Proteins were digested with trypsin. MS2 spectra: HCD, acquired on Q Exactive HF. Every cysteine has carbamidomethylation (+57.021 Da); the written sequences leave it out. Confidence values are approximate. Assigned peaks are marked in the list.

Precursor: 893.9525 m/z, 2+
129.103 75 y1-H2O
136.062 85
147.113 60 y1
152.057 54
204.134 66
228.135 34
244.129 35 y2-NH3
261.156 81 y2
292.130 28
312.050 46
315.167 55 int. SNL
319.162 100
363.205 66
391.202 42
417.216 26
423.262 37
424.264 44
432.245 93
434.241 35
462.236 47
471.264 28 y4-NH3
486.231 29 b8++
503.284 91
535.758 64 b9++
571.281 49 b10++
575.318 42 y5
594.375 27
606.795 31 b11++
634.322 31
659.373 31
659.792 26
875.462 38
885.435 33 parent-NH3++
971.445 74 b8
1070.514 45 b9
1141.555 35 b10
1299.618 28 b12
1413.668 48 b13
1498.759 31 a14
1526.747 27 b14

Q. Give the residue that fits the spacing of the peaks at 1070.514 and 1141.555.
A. Here the gap is 71.041, a match for alanine (A) with its residue mass of 71.037.

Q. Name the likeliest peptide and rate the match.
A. RQVEEAEEVAASNLNK
Estimated confidence: confident
Other contenders: -

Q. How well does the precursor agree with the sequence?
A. The calculated m/z equals 893.9501; accordingly, the error equals +2.7 ppm.